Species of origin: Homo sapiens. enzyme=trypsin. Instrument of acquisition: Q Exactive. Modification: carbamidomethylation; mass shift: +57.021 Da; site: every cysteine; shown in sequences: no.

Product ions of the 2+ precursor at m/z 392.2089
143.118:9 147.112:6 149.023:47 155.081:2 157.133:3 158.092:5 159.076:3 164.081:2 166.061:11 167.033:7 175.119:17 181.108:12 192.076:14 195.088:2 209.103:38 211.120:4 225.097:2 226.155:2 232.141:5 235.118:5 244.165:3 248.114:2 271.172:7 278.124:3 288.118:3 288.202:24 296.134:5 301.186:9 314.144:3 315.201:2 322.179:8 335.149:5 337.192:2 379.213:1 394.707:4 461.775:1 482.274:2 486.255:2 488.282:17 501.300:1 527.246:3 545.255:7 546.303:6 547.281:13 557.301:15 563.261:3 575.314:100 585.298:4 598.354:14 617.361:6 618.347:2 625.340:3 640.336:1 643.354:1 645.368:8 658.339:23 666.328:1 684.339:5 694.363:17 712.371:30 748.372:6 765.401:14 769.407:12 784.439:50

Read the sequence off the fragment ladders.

Precursor m/z 392.2089, charge 2+, neutral mass 782.403 Da.

For the y series, read from the C-terminus and start from water plus a proton (19.018):
y1 175.119: +156.101 = R
y2 288.202: +113.083 = L/I
y4 488.282: +200.080 = possibly A + E (order not shown)
y5 575.314: +87.032 = S
y6 712.371: +137.057 = H
Step from the last y ion to MH+: 71.04 = A

The b series goes from the N-terminus, and its starting value is a proton (1.007):
b2 209.103: +208.096 = possibly A + H (order not shown)
b3 296.134: +87.031 = S

Sequence with mass gaps: AHS(200.080 Da)LR. Any L could be I.

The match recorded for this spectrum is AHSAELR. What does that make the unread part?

Gap 200.080 -> AE (200.080)
Whole peptide: calculated 782.404 Da, measured 782.403.

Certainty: 0.99
What each peak is: 175.119 y1 +R, 288.202 y2 +L, 488.282 y4 +AE, 575.314 y5 +S, 712.371 y6 +H, 209.103 b2 +AH, 296.134 b3 +S, 158.092 y1-NH3, 271.172 y2-NH3, 557.301 y5-H2O, 694.363 y6-H2O, 278.124 b3-H2O, 181.108 a2, 159.076 int. SA, 225.097 int. HS, 288.118 int. SAE